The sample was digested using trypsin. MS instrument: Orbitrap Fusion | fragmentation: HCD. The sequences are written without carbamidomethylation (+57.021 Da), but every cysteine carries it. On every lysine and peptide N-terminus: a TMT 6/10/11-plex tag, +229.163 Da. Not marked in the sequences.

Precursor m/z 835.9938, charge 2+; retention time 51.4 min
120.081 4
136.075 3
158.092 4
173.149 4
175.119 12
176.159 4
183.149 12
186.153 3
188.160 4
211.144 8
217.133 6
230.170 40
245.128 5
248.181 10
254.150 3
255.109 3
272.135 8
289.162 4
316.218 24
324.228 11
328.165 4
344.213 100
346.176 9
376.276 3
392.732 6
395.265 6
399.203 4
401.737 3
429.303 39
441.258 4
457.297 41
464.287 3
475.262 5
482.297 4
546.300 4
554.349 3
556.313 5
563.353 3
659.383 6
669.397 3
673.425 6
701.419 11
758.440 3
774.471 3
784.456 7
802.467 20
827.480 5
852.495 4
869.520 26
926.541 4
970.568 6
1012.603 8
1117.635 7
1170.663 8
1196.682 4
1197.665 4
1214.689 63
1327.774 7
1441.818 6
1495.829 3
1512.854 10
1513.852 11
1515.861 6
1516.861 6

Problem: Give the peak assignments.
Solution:
b1: 344.21
y11: 1214.69
b2: 457.30
cleaved tag: 230.17
a2: 429.30
y8: 869.52
a1: 316.22
b5: 802.47
int LP-CO: 183.15
y1: 175.12
b4: 701.42
int PIL: 324.23
int PFT: 346.18
y2-NH3: 272.14
b7: 1012.60
int LP: 211.14
b5-H2O: 784.46
y12: 1327.77
y10: 1117.64
y6: 659.38
int PF-CO: 217.13
int PILA: 395.27
a4: 673.43
y9: 970.57
int PF: 245.13
p-NH3(2+): 827.48
y4: 475.26
int PFTPI: 556.31
int PILAS: 482.30
y11-NH3: 1197.67
int PFT-H2O: 328.17
y2: 289.16
imm(F): 120.08
y5: 546.30
y8-NH3: 852.50
y11-H2O: 1196.68
y1-NH3: 158.09
b3: 554.35
a5: 774.47
int PFTPIL: 669.40

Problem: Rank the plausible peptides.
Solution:
  NLPFTPILASVNR (confidence 0.99)

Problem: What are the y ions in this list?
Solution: y1, y2, y4, y5, y6, y8, y9, y10, y11 and y12.

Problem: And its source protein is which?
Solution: Choline transporter-like protein 1 (Slc44a1, Q8VII6), residues 421 to 433.